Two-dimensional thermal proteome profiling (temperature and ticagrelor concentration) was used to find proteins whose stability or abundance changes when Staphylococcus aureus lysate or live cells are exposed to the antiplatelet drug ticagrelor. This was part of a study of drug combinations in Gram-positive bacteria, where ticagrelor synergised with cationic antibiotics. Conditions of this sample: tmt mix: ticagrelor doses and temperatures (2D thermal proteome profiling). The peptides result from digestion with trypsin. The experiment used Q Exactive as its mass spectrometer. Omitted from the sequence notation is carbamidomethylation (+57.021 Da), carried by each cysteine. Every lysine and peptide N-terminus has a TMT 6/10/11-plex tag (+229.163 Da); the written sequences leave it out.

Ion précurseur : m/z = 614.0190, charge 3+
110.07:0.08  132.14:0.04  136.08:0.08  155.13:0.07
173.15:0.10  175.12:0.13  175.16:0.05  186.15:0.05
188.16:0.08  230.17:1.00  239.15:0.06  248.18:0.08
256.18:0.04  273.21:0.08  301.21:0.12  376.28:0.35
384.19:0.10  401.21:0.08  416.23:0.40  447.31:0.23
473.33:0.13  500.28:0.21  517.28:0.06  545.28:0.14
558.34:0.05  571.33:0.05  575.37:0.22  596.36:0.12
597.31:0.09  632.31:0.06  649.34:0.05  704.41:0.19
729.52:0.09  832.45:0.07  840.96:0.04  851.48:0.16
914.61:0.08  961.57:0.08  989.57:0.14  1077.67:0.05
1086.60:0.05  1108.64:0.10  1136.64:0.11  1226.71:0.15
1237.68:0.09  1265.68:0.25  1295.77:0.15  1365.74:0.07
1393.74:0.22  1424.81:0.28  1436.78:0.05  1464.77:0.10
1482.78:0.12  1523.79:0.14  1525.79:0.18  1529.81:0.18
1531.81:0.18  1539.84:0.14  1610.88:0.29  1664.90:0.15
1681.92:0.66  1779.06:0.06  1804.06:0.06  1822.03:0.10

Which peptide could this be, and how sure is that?
ADESKFEQAK
Probability: 0.99

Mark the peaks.
230.17 = cleaved tag, 416.23 = b2, 376.28 = y1, 1424.81 = y8, 1265.68 = b7, 447.31 = y2, 1393.74 = b8, 575.37 = y3, 704.41 = y4, 851.48 = y5, 1295.77 = y7, 545.28 = b3, 989.57 = b5, 1539.84 = y9, 596.36 = y6-NH3++, 301.21 = b1, 1136.64 = b6, 1108.64 = a6, 1464.77 = b9, 1237.68 = a7, 273.21 = a1, 961.57 = a5, 1365.74 = a8, 632.31 = b4, 517.28 = a3, 558.34 = y3-NH3, 1436.78 = a9

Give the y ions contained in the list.
y1, y2, y3, y4, y5, y7, y8 and y9.

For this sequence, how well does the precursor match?
Theoretical m/z 614.0188; mass error +0.3 ppm.

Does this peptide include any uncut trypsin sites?
The number of missed sites is 1: after K5.